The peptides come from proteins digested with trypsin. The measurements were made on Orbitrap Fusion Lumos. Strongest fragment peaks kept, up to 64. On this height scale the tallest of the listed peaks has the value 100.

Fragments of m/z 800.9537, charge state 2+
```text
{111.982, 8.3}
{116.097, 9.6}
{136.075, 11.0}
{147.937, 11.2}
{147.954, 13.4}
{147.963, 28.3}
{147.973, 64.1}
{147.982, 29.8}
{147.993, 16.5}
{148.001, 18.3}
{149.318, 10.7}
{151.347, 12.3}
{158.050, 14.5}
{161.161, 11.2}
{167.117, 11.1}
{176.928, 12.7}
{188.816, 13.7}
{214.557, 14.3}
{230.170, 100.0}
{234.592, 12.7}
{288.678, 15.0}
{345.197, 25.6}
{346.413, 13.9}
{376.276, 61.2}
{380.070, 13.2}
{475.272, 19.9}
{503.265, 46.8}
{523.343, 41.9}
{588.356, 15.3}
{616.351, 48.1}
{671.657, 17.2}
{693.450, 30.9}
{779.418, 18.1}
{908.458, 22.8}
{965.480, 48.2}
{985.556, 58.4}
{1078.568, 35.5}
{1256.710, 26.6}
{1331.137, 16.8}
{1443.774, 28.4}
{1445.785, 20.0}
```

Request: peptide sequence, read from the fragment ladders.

Precursor m/z 800.9537, charge 2+, neutral mass 1599.893 Da.

y ions in order from the C-terminus, measured from water plus a proton (19.018):
y1 376.276: +357.258 = K(+229.16)
y2 523.343: +147.067 = F
y4 693.450: +170.107 = tentatively A + V, or G + L/I, order unknown
y6 985.556: +292.106 = tentatively E + Y, order unknown
y? 1256.710: +271.154 = an unresolved gap
From the last y ion to the whole peptide (MH+): 344.19 = possibly D, after taking off the terminal +229.16

b ions in order from the N-terminus, measured from a proton (1.007):
b1 345.197: +344.190 = possibly D, after taking off the terminal +229.16
b3 503.265: +158.068 = tentatively A + S, or G + T, order unknown
b4 616.351: +113.086 = L/I
b5 779.418: +163.067 = Y
b6 908.458: +129.040 = E
b7 965.480: +57.022 = G
b8 1078.568: +113.088 = L/I
The gap from the last b ion to the whole peptide (MH+, less water) is 504.32, which corresponds to tentatively F + K(+229.16), order unknown

The steps fix (344.190 Da)(158.068 Da)LYEGLFK(+229.16), where a mass stands for residues that they leave open. Read L as L or I.

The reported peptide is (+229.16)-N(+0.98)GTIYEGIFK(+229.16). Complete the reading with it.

344.190: (+229.16)-N(+0.98), 344.190 by calculation
158.068: GT, 158.069 by calculation
Peptide mass: 1599.891 Da (calculated).

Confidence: 0.99
Fragment annotation:
- 230.17: tag ion
- 376.28: y1
- 985.56: y6
- 965.48: b7
- 616.35: b4
- 503.27: b3
- 523.34: y2
- 1078.57: b8
- 693.45: y4
- 1256.71: y9
- 345.20: b1
- 908.46: b6
- 475.27: a3
- 779.42: b5
- 588.36: a4
- 136.08: imm Y